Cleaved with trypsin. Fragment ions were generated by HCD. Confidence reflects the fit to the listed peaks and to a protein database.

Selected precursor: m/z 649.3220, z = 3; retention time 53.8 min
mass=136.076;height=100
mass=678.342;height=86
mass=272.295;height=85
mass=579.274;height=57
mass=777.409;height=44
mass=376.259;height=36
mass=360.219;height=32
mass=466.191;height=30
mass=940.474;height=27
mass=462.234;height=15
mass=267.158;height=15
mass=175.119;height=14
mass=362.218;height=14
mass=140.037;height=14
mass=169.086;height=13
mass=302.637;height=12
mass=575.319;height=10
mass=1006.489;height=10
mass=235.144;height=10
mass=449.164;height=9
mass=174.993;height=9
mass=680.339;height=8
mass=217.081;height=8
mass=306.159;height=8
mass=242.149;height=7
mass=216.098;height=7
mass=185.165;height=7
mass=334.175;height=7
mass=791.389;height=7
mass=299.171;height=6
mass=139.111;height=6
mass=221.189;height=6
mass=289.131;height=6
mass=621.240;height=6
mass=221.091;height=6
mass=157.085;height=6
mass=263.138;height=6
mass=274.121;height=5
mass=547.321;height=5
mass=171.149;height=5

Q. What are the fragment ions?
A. {"y1": 175.119, "y2": 306.159, "y3": 466.191, "y4": 579.274, "y5": 678.342, "y6": 777.409, "y7": 940.474, "b2": 221.091, "b3": 334.175, "b4": 462.234, "b5": 575.319, "b7": 791.389, "b9": 1006.489, "y2-NH3": 289.131, "y3-NH3": 449.164, "a5": 547.321, "internal SQ": 216.098, "internal TD": 217.081, "internal YV-CO": 235.144, "internal IQ": 242.149, "internal YV": 263.138, "internal LC[+57.0215]": 274.121, "internal GIQ": 299.171, "imm(Y)": 136.076}

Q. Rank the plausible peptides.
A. YGIQITDSQYVVLC[+57.0215]MR
Probability: 99%
Next best: -

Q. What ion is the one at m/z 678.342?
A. That peak, m/z 678.342, is y5: the last 5 residues (VLCMR), charge 1+.

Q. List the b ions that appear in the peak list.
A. b2, b3, b4, b5, b7 and b9.

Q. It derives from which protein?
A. phosphoenolpyruvate carboxykinase (GTP) (I3NX80), residues 176 to 191 (other genes whose proteins hold it: 2).

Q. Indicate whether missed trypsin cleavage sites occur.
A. None.